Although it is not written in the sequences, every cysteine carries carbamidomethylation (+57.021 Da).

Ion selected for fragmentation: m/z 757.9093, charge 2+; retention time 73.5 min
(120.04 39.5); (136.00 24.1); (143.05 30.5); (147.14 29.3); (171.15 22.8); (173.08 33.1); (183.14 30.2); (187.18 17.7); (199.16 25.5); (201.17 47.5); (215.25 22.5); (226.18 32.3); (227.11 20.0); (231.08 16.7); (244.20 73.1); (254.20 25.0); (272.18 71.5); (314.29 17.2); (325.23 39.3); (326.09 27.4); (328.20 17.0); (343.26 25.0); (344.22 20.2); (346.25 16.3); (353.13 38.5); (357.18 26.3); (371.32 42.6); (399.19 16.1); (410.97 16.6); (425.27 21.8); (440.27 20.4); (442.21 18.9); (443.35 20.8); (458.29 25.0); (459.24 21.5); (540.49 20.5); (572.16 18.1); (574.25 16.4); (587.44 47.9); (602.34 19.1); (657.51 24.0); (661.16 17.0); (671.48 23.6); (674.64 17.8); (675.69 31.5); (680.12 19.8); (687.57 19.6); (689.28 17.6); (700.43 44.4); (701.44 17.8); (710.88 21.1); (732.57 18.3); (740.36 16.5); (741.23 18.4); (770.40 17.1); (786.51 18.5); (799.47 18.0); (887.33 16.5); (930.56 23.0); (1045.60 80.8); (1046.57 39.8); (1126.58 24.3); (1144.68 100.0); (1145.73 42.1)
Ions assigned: 147.14 -> y(1) | 357.18 -> y(3) | 458.29 -> y(4) | 587.44 -> y(5) | 700.43 -> y(6) | 799.47 -> y(7) | 930.56 -> y(8) | 1045.60 -> y(9) | 1144.68 -> y(10) | 201.17 -> b(2) | 272.18 -> b(3) | 371.32 -> b(4) | 226.18 -> y(2)-18 | 183.14 -> b(2)-18 | 254.20 -> b(3)-18 | 353.13 -> b(4)-18 | 173.08 -> a(2) | 343.26 -> a(4) | 442.21 -> a(5) | 244.20 -> y(2) or a(3) | 701.44 -> y(6) M+1 | 1046.57 -> y(9) M+1 | 1145.73 -> y(10) M+1
Peptide: EAAVVDMVLETLPK
Conf.: 99%
PTMs: none
Molecular formula: C67H115N15O22S
Theoretical neutral mass: 1513.8062 Da
Error: -1.4 ppm
Share of listed intensity explained: 52%
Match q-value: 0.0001
Observed mass: 1513.804 Da
Order not fixed by the main ion series: E1-A2, L12-P13

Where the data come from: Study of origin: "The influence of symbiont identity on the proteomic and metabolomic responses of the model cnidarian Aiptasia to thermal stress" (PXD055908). The specimen is from Exaiptasia diaphana. Proteins were subjected to digestion with trypsin. Acquisition details: instrument Orbitrap Fusion Lumos, fragmentation HCD. MS2 resolution: low (0.5 m/z tolerance).